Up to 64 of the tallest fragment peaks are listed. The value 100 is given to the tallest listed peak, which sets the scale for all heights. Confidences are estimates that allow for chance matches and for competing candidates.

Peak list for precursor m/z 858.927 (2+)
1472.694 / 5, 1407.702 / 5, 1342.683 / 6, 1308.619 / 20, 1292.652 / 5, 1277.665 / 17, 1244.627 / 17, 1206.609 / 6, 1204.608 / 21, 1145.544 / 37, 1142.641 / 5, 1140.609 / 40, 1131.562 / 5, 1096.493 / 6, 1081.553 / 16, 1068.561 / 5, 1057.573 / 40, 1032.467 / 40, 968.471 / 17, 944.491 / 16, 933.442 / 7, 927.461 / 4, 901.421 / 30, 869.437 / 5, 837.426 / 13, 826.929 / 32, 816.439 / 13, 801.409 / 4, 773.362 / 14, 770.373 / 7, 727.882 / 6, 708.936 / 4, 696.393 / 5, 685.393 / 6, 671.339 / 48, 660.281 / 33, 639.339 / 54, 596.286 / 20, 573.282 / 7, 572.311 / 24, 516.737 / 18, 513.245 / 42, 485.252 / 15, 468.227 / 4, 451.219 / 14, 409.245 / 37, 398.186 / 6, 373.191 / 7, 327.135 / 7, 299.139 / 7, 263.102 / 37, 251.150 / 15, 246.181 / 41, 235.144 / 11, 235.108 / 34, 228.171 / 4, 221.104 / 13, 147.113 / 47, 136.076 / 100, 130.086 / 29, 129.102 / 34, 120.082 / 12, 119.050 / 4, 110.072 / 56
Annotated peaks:
* 147.113 = y1
* 246.181 = y2
* 409.245 = y3
* 572.311 = y4
* 685.393 = y5
* 816.439 = y6
* 944.491 = y7
* 1057.573 = y8
* 1204.608 = y9
* 671.339 = y10²⁺
* 727.882 = y11²⁺
* 801.409 = y12²⁺
* 263.102 = b2
* 513.245 = b4
* 660.281 = b5
* 773.362 = b6
* 901.421 = b7
* 451.219 = b7²⁺
* 1032.467 = b8
* 516.737 = b8²⁺
* 1145.544 = b9
* 573.282 = b9²⁺
* 1308.619 = b10
* 129.102 = y1-H2O
* 130.086 = y1-NH3
* 228.171 = y2-H2O
* 927.461 = y7-NH3
* 1140.609 = y9-CH4SO
* 1277.665 = y10-CH4SO
* 639.339 = y10-CH4SO²⁺
* 596.286 = b5-CH4SO
* 837.426 = b7-CH4SO
* 968.471 = b8-CH4SO
* 1081.553 = b9-CH4SO
* 235.108 = a2
* 485.252 = a4
* 826.929 = parent-CH4SO²⁺
* 251.150 = internal IH
* 299.139 = internal YY-CO
* 327.135 = internal YY
* 373.191 = internal IQM
* 398.186 = internal IHM(ox)
* 110.072 = H immonium
* 120.082 = F immonium
* 136.076 = Y immonium
What it could be:
#1 DFIHM(ox)IQMLYYVK (prob. 99%)
Elemental formula: C81H121N17O20S2 | Matched intensity: 90% | Bond coverage: 12 of 12 | Organism: Homo sapiens | Neutral mass: 1715.839 Da | Order not fixed by the main ion series: none

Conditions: Sample source (organism): Homo sapiens. Peptides were fragmented with HCD.